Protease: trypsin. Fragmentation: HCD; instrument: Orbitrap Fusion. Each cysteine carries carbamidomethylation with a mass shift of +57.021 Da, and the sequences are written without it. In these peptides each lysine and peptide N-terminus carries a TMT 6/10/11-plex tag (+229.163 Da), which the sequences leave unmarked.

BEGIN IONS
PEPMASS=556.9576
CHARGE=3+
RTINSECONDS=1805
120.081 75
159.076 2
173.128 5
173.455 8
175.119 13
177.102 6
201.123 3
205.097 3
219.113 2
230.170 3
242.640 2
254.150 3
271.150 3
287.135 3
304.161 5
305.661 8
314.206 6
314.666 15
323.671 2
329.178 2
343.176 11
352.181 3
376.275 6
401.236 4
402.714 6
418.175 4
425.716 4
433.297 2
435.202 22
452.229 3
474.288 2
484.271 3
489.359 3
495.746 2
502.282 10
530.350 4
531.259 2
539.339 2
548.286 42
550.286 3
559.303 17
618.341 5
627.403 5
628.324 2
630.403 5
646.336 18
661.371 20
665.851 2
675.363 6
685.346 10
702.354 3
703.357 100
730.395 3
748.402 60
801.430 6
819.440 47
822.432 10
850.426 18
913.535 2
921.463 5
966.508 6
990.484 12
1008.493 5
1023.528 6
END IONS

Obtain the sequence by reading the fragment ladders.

A precursor at m/z 556.9576 with charge 3+ means a neutral mass of 1667.851 Da.

Take water plus a proton (19.018) as the start and read the y series from the C-terminus:
y1 175.119: +156.101 = R
y2 304.161: +129.042 = E
y3 435.202: +131.041 = M
y4 548.286: +113.084 = L/I
y5 661.371: +113.085 = L/I
y6 748.402: +87.031 = S
y7 819.440: +71.038 = A
y8 966.508: +147.068 = F
y9 1023.528: +57.020 = G
Mass difference, last y ion to MH+: 645.33 = an unresolved gap

b series, N-terminal residue first, counted from a proton (1.007):
b 401.236: +400.229 = a gap that could be G + N, after taking off the terminal +229.16
b 502.282: +101.046 = T
b 559.303: +57.021 = G
b 646.336: +87.033 = S
b 703.357: +57.021 = G
b 850.426: +147.069 = F
b 921.463: +71.037 = A
b 1008.493: +87.030 = S

These singly charged ions give only part of the sequence: <gap 400.229>TGSGFASLLMER. L stands for leucine or isoleucine, which have the same mass.

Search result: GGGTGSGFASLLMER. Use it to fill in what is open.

The gap of 400.229 is (tmt)-GGG, calculated 400.227.
Whole peptide: calculated 1667.850 Da, measured 1667.851.

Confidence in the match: secure, 99%
Annotation:
mz,ion
175.119,y1
304.161,y2
435.202,y3
548.286,y4
661.371,y5
748.402,y6
819.440,y7
966.508,y8
1023.528,y9
401.236,b3
502.282,b4
559.303,b5
646.336,b6
703.357,b7
850.426,b8
921.463,b9
1008.493,b10
287.135,y2-17
418.175,y3-17
531.259,y4-17
730.395,y6-18
801.430,y7-18
484.271,b4-18
628.324,b6-18
685.346,b7-18
990.484,b10-18
474.288,a4
618.341,a6
675.363,a7
822.432,a8
159.076,internal GT
173.128,internal SL-28
177.102,internal GF-28
201.123,internal SL
205.097,internal GF
219.113,internal FA
314.206,internal SLL
120.081,Imm-F
230.170,tag ion